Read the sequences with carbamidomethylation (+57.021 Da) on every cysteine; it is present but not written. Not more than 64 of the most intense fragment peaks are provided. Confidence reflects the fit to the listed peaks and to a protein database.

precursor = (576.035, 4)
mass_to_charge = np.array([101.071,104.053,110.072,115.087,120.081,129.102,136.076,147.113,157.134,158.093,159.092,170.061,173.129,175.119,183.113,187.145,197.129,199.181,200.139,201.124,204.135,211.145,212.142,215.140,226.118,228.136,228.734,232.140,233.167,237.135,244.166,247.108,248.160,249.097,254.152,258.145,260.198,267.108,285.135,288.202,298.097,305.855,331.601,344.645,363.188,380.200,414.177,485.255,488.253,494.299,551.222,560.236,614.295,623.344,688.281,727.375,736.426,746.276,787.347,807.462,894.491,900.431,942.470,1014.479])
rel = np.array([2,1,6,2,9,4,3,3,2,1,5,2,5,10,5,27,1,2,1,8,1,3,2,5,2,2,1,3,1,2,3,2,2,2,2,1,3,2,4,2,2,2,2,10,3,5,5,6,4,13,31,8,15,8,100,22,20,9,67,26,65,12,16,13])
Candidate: TLSLFHELASGMNIVHCTDR
P(correct): 90%
Other candidates: -
Molecular formula: C98H157N29O31S2
Calculated monoisotopic mass: 2300.1042 Da
Share of listed intensity explained: 54%
Backbone bonds with an ion: 7 of 19
Protein match: Exportin 7, putative (BN1205_053090, B9PYV2)
Residues: 670-689
Taxon: Toxoplasma gondii
Observed mass: 2300.111 Da
Labelled peaks: 688.281: y5, 787.347: y6, 551.222: y4, 187.145: a2, 1014.479: y8, 900.431: y7, 344.645: y5²⁺, 175.119: y1, 120.081: F immonium, 201.124: LS internal, 110.072: H immonium, 414.177: FHE internal, 173.129: LS-CO internal, 215.140: b2, 183.113: LS-H2O internal, 285.135: FH internal, 228.136: NI internal, 298.097: HC internal, 237.135: VH internal, 267.108: y4-H2O²⁺, 197.129: b2-H2O, 158.093: y1-NH3, 200.139: NI-CO internal, 104.053: M immonium
Looks chimeric with: AALSALESFLK (2+, m/z 575.33): 147.113: y1, 260.198: y2, 494.299: y4, 623.344: y5, 736.426: y6, 807.462: y7, 894.491: y8

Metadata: Species in the dataset: Homo sapiens and Toxoplasma gondii RH. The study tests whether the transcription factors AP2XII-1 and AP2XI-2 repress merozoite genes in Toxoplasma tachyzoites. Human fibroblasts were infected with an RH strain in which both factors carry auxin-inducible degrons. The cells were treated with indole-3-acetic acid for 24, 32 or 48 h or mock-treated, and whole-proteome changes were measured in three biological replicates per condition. Proteins were proteolysed with trypsin. Instrument used: Q Exactive HF.